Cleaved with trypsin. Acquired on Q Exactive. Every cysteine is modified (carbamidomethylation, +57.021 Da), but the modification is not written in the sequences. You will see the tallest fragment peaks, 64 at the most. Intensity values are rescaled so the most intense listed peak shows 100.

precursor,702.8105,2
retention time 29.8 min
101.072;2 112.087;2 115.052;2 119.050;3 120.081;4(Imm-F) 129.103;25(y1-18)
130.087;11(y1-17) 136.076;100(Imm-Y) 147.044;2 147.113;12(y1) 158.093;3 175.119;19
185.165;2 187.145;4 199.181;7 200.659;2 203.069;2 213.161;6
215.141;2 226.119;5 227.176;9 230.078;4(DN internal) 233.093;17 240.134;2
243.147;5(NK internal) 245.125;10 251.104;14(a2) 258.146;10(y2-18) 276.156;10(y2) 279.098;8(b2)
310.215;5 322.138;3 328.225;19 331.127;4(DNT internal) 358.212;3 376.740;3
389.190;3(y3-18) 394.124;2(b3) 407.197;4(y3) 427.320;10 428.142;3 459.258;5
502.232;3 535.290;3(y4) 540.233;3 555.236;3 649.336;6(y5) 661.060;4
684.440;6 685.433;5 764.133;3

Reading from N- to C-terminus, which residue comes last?
Residue: lysine (K).

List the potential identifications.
{"YDDNTFNKMEK": 0.99}

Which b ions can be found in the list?
b2 and b3.

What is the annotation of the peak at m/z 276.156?
m/z 276.156, ion y2, the last 2 residues (EK), charge 1+.

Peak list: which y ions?
y1, y2, y3, y4 and y5.

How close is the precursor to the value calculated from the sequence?
Calculated m/z: 702.8086; error: +2.6 ppm.